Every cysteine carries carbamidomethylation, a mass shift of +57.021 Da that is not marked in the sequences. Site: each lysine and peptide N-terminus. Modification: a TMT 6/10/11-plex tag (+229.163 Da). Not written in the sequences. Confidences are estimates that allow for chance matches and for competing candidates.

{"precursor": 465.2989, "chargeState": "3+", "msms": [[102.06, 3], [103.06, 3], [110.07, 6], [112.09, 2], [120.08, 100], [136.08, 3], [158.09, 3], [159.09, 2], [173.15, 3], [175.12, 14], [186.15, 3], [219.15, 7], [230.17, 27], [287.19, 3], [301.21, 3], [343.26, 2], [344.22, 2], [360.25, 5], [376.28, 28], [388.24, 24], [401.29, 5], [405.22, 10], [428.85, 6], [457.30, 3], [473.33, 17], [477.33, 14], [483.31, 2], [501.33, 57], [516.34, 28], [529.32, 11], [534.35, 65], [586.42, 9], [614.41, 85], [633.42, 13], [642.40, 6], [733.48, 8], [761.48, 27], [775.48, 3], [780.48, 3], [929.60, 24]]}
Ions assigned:
376.28 → y1 +K
477.33 → y2 +T
534.35 → y3 +G
633.42 → y4 +V
780.48 → y5 +F
287.19 → b1 +G
388.24 → b2 +T
501.33 → b3 +I
614.41 → b4 +L
761.48 → b5 +F
516.34 → y3-H2O
483.31 → b3-H2O
360.25 → a2
473.33 → a3
586.42 → a4
733.48 → a5
405.22 → int. FVGT
120.08 → imm. F
230.17 → intact tag
Call: GTILFVGTK, probability 0.99
Mods: only the fixed ones
Formula: C60[13C]8H114N12[15N]2O16
Monoisotopic mass: 1392.8746 Da
Matched intensity: 82%
Bonds covered: 8 of 8
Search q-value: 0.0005
Neutral mass: 1392.875 Da

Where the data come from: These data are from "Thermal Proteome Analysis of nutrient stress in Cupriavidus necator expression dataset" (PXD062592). Sample origin: Cupriavidus necator H16. Sample details: strain: H16; material: cells. The proteins underwent trypsin digestion. Instrument: Q Exactive. Peaks come from MaxQuant's processed lists, in which most multiply charged fragments are given as 1+.